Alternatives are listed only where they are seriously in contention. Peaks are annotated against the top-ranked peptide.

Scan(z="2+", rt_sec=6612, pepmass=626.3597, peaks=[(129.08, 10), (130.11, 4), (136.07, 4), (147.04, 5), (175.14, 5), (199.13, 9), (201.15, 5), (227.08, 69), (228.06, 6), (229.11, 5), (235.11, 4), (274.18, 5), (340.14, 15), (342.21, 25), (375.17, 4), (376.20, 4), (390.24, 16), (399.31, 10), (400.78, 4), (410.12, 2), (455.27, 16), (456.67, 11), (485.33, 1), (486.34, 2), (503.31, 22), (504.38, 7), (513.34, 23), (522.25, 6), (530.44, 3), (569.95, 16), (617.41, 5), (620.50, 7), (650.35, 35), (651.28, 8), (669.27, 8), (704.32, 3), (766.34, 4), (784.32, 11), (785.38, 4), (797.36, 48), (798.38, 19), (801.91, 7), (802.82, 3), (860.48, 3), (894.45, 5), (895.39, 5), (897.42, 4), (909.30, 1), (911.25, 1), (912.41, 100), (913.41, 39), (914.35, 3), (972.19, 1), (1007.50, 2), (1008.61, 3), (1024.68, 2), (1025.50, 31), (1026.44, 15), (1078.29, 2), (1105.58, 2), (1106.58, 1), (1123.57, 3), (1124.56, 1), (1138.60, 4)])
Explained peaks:
  147.04 y1
  390.24 y3
  503.31 y4
  650.35 y5
  797.36 y6
  399.31 y6^2+
  912.41 y7
  456.67 y7^2+
  1025.50 y8
  513.34 y8^2+
  1138.60 y9
  569.95 y9^2+
  227.08 b2
  340.14 b3
  455.27 b4
  1105.58 b9
  129.08 y1-18
  894.45 y7-18
  895.39 y7-17
  1007.50 y8-18
  199.13 a2
  617.41 precursor-18^2+
  504.38 y4 isotope
  651.28 y5 isotope
  798.38 y6 isotope
  913.41 y7 isotope
  1026.44 y8 isotope
  1106.58 b9 isotope
Likeliest peptide: [+42.0106]-ALLDFFLSRK
P(correct): 0.99
Modifications: acetylation on the N-terminus | Molecular formula: C60H94N14O15 | Calculated mass: 1250.7023 Da | Explained intensity: 77% | Cleavages seen: 8 of 9 | Measured neutral mass: 1250.705 Da | Residues the ladder does not order: S8-R9

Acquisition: The proteins were cleaved with trypsin. Acquisition details: instrument Orbitrap Fusion, fragmentation HCD. The fragment scans are low resolution (about ±0.5 m/z).